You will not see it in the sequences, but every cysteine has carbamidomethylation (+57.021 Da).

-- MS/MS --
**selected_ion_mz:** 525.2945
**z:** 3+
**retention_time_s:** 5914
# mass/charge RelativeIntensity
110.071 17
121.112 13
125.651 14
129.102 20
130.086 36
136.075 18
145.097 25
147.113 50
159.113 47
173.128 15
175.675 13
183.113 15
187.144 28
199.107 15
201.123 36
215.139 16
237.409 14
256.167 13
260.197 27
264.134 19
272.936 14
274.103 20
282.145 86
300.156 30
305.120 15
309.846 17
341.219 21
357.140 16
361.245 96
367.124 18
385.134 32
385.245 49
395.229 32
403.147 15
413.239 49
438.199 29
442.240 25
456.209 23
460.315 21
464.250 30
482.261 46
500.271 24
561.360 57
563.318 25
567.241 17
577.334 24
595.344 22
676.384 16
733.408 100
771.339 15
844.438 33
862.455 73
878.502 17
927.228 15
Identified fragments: 147.113 is y_1 +K | 260.197 is y_2 +L | 361.245 is y_3 +T | 460.315 is y_4 +V | 561.360 is y_5 +T | 676.384 is y_6 +D | 733.408 is y_7 +G | 862.455 is y_8 +E | 199.107 is b_2 +PT | 300.156 is b_3 +T | 413.239 is b_4 +L | 129.102 is y_1-H2O | 130.086 is y_1-NH3 | 844.438 is y_8-H2O | 282.145 is b_3-H2O | 395.229 is b_4-H2O | 595.344 is b_6-H2O | 385.245 is a_4 | 173.128 is internal-IS-CO | 183.113 is internal-IS-H2O | 187.144 is internal-TL-CO | 201.123 is internal-IS | 215.139 is internal-TL | 274.103 is internal-GDT | 403.147 is internal-EGDT
Best candidate: PTTLISVEGDTVTLK (prob. 98%)
Modified residues: none | Formula: C69H120N16O25 | Theoretical neutral mass: 1572.8611 Da | Mass error: +0.4 ppm | Share of listed intensity explained: 61% | Backbone bonds with an ion: 11 of 14 | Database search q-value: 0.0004

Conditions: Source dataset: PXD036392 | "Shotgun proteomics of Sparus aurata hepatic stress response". The sample was obtained from Sparus aurata. Label-free shotgun proteomics of gilthead seabream liver to characterise the hepatic stress response. Three separate trials (overcrowding, repeated net handling with air exposure, and hypoxia) each compared a control group with a challenged group in triplicate tanks, with two fish sampled per tank. The sample was digested using trypsin. Recorded on Q Exactive.